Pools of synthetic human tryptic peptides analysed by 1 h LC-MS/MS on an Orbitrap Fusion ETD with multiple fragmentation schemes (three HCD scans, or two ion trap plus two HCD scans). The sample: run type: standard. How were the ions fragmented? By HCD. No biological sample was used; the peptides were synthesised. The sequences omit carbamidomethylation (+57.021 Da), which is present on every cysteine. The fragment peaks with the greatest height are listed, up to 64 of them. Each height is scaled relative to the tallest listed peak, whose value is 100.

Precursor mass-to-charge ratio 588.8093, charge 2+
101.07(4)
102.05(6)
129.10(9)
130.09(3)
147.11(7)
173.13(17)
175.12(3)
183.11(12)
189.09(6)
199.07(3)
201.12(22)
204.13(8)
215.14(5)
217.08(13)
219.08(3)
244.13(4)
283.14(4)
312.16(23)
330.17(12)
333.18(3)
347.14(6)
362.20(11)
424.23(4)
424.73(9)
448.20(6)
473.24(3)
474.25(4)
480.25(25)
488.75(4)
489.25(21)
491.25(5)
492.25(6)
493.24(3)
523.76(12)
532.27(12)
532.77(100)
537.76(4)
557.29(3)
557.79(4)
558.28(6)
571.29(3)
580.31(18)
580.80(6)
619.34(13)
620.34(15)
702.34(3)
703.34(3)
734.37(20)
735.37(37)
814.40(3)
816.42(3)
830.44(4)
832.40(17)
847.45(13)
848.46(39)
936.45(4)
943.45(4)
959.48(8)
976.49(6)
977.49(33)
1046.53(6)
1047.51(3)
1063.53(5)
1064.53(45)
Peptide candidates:
- ISEIDKEGTGK | 99%
Modified residues: none; Error: +0.6 ppm; Order taken from the database: G8-T9
Explained peaks: 102.05 = imm E | 129.10 = y1-H2O | 130.09 = y1-NH3 | 147.11 = y1 | 173.13 = a2 | 183.11 = b2-H2O | 201.12 = b2 | 204.13 = y2 | 312.16 = b3-H2O | 330.17 = b3 | 362.20 = y4 | 424.23 = y8²⁺ | 473.24 = y5-H2O | 488.75 = y9²⁺ | 491.25 = y5 | 532.27 = y10²⁺ | 558.28 = b5 | 619.34 = y6 | 734.37 = y7 | 847.45 = y8 | 976.49 = y9 | 1063.53 = y10